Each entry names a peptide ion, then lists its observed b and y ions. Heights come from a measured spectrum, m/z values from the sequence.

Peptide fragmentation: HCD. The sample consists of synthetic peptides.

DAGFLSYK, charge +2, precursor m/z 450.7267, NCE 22
productMz=147.113, h=3.0, id=y1
productMz=187.071, h=34.0, id=b2
productMz=244.093, h=9.0, id=b3
productMz=310.176, h=4.0, id=y2
productMz=329.184, h=2.0, id=y5++
productMz=357.695, h=1.0, id=y6++
productMz=391.161, h=5.0, id=b4
productMz=393.213, h=4.0, id=y7++
productMz=397.208, h=13.0, id=y3
productMz=504.245, h=1.0, id=b5
productMz=510.292, h=22.0, id=y4
productMz=657.361, h=12.0, id=y5
productMz=714.382, h=100.0, id=y6
productMz=785.419, h=2.0, id=y7

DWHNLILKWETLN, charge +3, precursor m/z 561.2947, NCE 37
productMz=133.061, h=100.0, id=y1
productMz=246.145, h=5.0, id=y2
productMz=333.653, h=1.0, id=b5++
productMz=439.172, h=23.0, id=b3
productMz=553.215, h=31.0, id=b4
productMz=603.825, h=2.0, id=b9++
productMz=666.299, h=40.0, id=b5
productMz=668.346, h=3.0, id=b10++
productMz=718.870, h=1.0, id=b11++
productMz=779.383, h=25.0, id=b6
productMz=790.409, h=2.0, id=y6
productMz=892.468, h=13.0, id=b7
productMz=903.493, h=2.0, id=y7
productMz=1020.562, h=2.0, id=b8

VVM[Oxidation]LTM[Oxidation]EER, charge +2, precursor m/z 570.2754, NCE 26
productMz=175.119, h=8.0, id=y1
productMz=199.144, h=59.0, id=b2
productMz=304.162, h=13.0, id=y2
productMz=346.180, h=56.0, id=b3
productMz=433.204, h=7.0, id=y3
productMz=459.264, h=7.0, id=b4
productMz=471.207, h=74.0, id=y7++
productMz=520.741, h=37.0, id=y8++
productMz=560.311, h=3.0, id=b5
productMz=580.240, h=21.0, id=y4
productMz=681.287, h=64.0, id=y5
productMz=794.371, h=77.0, id=y6
productMz=941.407, h=100.0, id=y7
productMz=1040.475, h=4.0, id=y8

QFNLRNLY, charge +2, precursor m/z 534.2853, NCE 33
productMz=182.081, h=82.0, id=y1
productMz=276.134, h=6.0, id=b2
productMz=295.165, h=6.0, id=y2
productMz=387.206, h=6.0, id=b6++
productMz=390.177, h=3.0, id=b3
productMz=443.748, h=19.0, id=b7++
productMz=565.309, h=31.0, id=y4
productMz=659.362, h=5.0, id=b5
productMz=678.393, h=25.0, id=y5
productMz=773.405, h=11.0, id=b6
productMz=792.436, h=100.0, id=y6
productMz=886.489, h=7.0, id=b7
productMz=939.505, h=23.0, id=y7